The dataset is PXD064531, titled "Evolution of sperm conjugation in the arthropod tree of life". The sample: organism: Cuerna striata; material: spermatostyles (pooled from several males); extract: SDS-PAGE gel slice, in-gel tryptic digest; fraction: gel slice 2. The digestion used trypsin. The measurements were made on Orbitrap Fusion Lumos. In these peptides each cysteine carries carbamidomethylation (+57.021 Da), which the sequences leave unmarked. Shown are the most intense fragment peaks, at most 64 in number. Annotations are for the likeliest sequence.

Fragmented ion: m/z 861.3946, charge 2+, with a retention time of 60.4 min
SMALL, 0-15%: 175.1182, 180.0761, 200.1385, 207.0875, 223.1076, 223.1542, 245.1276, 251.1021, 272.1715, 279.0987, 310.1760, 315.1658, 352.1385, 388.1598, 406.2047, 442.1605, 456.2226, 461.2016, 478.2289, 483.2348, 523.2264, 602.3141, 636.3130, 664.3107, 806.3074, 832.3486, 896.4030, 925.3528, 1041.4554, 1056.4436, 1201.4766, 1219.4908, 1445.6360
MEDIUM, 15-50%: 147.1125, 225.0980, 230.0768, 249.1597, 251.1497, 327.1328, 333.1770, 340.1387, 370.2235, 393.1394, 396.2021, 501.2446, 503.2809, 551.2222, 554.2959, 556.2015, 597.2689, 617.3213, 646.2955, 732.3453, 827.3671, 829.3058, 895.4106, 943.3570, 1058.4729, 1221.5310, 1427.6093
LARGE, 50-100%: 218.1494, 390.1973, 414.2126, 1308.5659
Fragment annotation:
- 147.1125: y1
- 218.1494: y2
- 333.1770: y3
- 390.1973: y4
- 503.2809: y5
- 617.3213: y6
- 732.3453: y7
- 895.4106: y8
- 1058.4729: y9
- 1221.5310: y10
- 1308.5659: y11
- 1445.6360: y12
- 414.2126: b3
- 501.2446: b4
- 664.3107: b5
- 827.3671: b6
- 1219.4908: b9
- 200.1385: y2-H2O
- 315.1658: y3-H2O
- 1041.4554: y9-NH3
- 1427.6093: y12-H2O
- 396.2021: b3-H2O
- 483.2348: b4-H2O
- 646.2955: b5-H2O
- 1201.4766: b9-H2O
- 249.1597: a2
- 636.3130: a5
- 207.0875: HS-H2O internal
- 223.1076: SY-CO internal
- 223.1542: LH-CO internal
- 225.0980: HS internal
- 230.0768: DN internal
- 251.1021: SY internal
- 251.1497: LH internal
- 279.0987: YD internal
- 327.1328: YY internal
- 388.1598: HSY internal
- 393.1394: YDN internal
- 442.1605: YYD internal
- 551.2222: HSYY internal
- 556.2015: YYDN internal
Peptide call: YLHSYYYDNIGDAK [0.99]
PTMs: none | Formula: C80H108N18O25 | Theoretical neutral mass: 1720.7733 Da | Precursor error: +0.8 ppm | Matched intensity: 79% | Precursor neutral mass: 1720.775 Da